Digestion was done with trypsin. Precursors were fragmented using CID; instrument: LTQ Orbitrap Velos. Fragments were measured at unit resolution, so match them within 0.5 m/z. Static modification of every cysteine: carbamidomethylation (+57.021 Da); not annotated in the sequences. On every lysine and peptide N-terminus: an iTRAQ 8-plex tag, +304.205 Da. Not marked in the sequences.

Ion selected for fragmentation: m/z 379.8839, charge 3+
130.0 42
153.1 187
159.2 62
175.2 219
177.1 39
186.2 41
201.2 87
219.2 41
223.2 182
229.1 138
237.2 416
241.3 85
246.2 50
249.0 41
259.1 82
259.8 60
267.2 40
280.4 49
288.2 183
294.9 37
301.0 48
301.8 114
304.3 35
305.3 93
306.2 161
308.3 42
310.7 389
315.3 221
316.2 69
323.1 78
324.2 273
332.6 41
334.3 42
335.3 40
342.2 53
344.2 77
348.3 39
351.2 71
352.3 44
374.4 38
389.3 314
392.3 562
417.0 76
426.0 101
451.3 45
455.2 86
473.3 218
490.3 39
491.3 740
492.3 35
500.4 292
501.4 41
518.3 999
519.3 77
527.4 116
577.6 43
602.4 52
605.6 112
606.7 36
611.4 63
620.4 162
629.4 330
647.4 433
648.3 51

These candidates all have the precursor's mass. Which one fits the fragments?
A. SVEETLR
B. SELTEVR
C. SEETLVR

SVEETLR (A).

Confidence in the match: firm
Peak identities: 175.2 -> y1, 288.2 -> y2, 310.7 -> b3^2, 315.3 -> y5-H2O^2, 324.2 -> y5^2, 389.3 -> y3, 392.3 -> b1, 426.0 -> b5^2, 473.3 -> b2-H2O or b6-H2O^2, 491.3 -> b2, 492.3 -> b2+i, 518.3 -> y4, 519.3 -> y4+i, 602.4 -> b3-H2O, 620.4 -> b3, 647.4 -> y5, 648.3 -> y5+i